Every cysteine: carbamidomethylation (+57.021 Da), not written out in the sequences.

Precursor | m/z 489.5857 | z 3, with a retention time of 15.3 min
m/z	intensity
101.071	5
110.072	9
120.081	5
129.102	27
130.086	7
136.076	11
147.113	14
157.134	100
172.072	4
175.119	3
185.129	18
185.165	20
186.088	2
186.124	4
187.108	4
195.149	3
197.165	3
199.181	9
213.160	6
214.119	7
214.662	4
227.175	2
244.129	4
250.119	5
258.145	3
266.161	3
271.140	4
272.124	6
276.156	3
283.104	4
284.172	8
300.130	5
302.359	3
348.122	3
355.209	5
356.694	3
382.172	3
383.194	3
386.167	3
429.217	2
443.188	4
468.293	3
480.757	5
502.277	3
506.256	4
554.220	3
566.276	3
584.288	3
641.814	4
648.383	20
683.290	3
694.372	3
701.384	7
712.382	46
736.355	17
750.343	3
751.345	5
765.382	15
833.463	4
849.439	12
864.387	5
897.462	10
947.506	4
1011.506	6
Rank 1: AIGDVNGQPM(+15.99)LAHK (firm)
Mods: oxidation on M10
Share of listed intensity explained: 64%
Bond coverage: 8 of 13
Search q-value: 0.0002
Neutral mass: 1465.735 Da
Residues the ladder does not order: A1-I2, G3-V5, G7-Q8, P9-M10
What each peak is:
101.071	5	imm(Q)
110.072	9	imm(H)
120.081	5	?
129.102	27	y1-H2O
130.086	7	y1-NH3
136.076	11	?
147.113	14	y1
157.134	100	a2
172.072	4	int(NG)
175.119	3	?
185.129	18	b2
185.165	20	?
186.088	2	int(GQ)
186.124	4	int(VN-CO)
187.108	4	?
195.149	3	?
197.165	3	?
199.181	9	?
213.160	6	?
214.119	7	int(VN)
214.662	4	?
227.175	2	?
244.129	4	?
250.119	5	?
258.145	3	?
266.161	3	y2-H2O
271.140	4	int(VNG)
272.124	6	int(GDV)
276.156	3	?
283.104	4	?
284.172	8	y2
300.130	5	int(NGQ)
302.359	3	?
348.122	3	?
355.209	5	y3
356.694	3	y6++
382.172	3	?
383.194	3	?
386.167	3	int(GDVN)
429.217	2	int(PM(+15.99)LA)
443.188	4	?
468.293	3	y4
480.757	5	?
502.277	3	?
506.256	4	y9++
554.220	3	?
566.276	3	int(PM(+15.99)LAH)
584.288	3	?
641.814	4	y12++
648.383	20	y6-CH4SO
683.290	3	?
694.372	3	?
701.384	7	?
712.382	46	y6
736.355	17	?
750.343	3	?
751.345	5	?
765.382	15	?
833.463	4	y8-CH4SO
849.439	12	?
864.387	5	?
897.462	10	y8
947.506	4	y9-CH4SO
1011.506	6	y9

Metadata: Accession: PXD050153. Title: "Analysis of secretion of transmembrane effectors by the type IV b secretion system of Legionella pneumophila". Sampled organism(s): Legionella pneumophila. Digestion was done with trypsin. For these measurements the instrument was Q Exactive and fragmentation was done by HCD.